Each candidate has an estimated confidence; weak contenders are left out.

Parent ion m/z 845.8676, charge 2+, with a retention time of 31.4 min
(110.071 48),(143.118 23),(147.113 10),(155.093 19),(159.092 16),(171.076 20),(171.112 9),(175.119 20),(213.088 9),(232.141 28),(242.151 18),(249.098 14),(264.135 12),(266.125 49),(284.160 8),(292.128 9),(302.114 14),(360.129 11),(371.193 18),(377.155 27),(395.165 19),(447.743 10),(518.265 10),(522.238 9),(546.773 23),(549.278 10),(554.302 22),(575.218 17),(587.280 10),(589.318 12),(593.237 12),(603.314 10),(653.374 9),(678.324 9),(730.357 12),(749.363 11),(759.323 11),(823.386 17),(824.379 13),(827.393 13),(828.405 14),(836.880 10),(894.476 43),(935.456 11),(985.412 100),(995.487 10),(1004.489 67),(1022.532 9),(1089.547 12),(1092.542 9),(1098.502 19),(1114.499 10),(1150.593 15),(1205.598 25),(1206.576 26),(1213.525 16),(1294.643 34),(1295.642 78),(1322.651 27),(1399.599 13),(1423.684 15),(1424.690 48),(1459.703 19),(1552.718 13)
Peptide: QYWDIPEGTEC[Carbamidomethyl]HR
P(correct): 0.99
Alternatives: nothing close
PTMs: carbamidomethylation on C11; Formula: C73H103N21O24S; Calculated mass: 1689.7206 Da; Precursor mass error: +0.1 ppm; Backbone bonds with an ion: 6 of 12; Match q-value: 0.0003; Protein match: NADH dehydrogenase [ubiquinone] 1 alpha subcomplex subunit 11 (NDUFA11, Q8HXG6); Location: 8-20; Measured neutral mass: 1689.721 Da; Order not fixed by the main ion series: Q1-Y2, P6-E7, G8-H12
Interpreted peaks:
imm. H 110.071
imm. W 159.092
y1 175.119
a2 264.135
b2 292.128
b4-H2O 575.218
b4 593.237
y6 759.323
y8 985.412
y9 1098.502
y10 1213.525
y11 1399.599

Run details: Organism: Bos taurus. Recorded for this sample: strain: Holstein; material: rumen epithelium. The protease here was trypsin. Setup: Q Exactive HF, HCD.